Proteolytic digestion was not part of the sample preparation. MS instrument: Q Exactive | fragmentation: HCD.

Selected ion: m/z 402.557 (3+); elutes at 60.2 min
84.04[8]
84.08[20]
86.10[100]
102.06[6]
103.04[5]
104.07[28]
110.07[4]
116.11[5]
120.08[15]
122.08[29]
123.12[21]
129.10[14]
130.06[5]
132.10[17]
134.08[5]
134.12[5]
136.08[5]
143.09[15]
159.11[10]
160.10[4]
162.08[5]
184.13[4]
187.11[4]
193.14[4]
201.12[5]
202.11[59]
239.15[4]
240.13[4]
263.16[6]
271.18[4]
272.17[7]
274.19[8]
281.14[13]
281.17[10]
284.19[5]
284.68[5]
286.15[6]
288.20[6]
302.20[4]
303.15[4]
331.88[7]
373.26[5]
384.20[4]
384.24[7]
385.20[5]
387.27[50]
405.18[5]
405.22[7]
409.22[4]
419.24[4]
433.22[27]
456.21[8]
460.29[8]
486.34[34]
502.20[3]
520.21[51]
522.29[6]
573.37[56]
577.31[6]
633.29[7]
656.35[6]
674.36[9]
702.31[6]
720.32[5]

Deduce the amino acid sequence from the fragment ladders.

Charge 3+ and m/z 402.557 put the neutral mass of the precursor at 1204.649 Da.

Reading from the C-terminal end, the y series starts at water plus a proton (19.018):
y1 132.10: +113.08 = L/I
y2 288.20: +156.10 = R
y3 387.27: +99.07 = V
y4 486.34: +99.07 = V
y5 573.37: +87.03 = S
Between the last y ion and the whole peptide (MH+): 632.29 = an unresolved gap

b series, read from the N-terminus, beginning at a proton (1.007):
b? 405.18: +404.17 = an unresolved gap
b? 520.21: +115.03 = D
b? 633.29: +113.08 = L/I
b? 720.32: +87.03 = S

Reading, N- to C-terminus: [404.17 Da]DLSVVRL (unresolved stretches are given as masses). Mass does not tell L from I, so L stands for either.

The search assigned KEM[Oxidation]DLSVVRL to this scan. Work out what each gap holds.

The gap of 404.17 is KEM[Oxidation], calculated 404.173.
The whole peptide comes to 1204.649 Da, against 1204.649 measured.

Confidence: 0.99
Assigned peaks:
Imm-L/I 86.10
y5 573.37
b4 520.21
y3 387.27
y4 486.34
Imm-K-NH3 84.08
y1 132.10
internal-SV-CO 159.11
b4-CH4SO 456.21
Imm-E-H2O 84.04
b5 633.29
y2 288.20
Imm-E 102.06
b6-H2O 702.31
internal-LS 201.12
b3 405.18
b6 720.32
y2-NH3 271.18
internal-SV 187.11
b2-H2O 240.13
b4-H2O 502.20